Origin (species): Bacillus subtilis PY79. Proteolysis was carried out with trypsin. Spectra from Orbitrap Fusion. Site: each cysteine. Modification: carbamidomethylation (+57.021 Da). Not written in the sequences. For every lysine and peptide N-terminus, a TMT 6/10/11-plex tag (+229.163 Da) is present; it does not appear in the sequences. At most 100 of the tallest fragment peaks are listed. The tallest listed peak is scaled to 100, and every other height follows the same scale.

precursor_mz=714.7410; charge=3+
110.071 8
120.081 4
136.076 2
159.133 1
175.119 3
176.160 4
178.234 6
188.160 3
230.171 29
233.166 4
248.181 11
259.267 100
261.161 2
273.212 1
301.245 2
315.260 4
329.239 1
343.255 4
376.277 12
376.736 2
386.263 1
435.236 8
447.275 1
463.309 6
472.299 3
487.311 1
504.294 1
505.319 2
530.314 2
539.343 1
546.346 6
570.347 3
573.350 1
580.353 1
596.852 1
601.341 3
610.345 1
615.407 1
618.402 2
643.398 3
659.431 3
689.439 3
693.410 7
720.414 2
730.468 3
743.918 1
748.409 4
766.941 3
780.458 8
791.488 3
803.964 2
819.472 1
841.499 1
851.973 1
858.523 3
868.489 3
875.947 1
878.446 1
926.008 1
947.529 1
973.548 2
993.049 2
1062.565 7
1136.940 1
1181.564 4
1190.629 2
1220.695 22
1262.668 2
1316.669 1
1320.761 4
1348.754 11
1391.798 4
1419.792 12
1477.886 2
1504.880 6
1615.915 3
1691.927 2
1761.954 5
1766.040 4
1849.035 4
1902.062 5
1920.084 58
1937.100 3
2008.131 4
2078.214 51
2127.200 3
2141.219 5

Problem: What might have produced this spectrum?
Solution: LEEFKDQALM(ox)SK
Probability: 0.99
Could also be: none close

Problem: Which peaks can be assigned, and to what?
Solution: 120.081 [imm(F)]; 230.171 [cleaved tag]; 315.260 [a1]; 343.255 [b1]; 376.277 [y1]; 463.309 [y2]; 472.299 [b2]; 546.346 [y3-CH4SO]; 573.350 [a3]; 601.341 [b3]; 610.345 [y3]; 659.431 [y4-CH4SO]; 693.410 [p-CH4SO³⁺]; 720.414 [a4]; 730.468 [y5-CH4SO]; 748.409 [b4]; 766.941 [b9²⁺]; 858.523 [y6-CH4SO]; 973.548 [y7-CH4SO]; 1220.695 [b6]; 1320.761 [a7]; 1348.754 [b7]; 1391.798 [a8]; 1419.792 [b8]; 1477.886 [y9-CH4SO]; 1615.915 [b10-CH4SO]

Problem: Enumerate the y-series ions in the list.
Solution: y1, y2 and y3.

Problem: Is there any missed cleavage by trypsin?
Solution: The peptide has 1, after K5.

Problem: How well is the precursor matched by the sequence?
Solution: Against the calculated m/z of 714.7410, the error is 0.0 ppm.

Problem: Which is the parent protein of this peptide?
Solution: DNA polymerase I (polA, O34996), residues 232 to 243.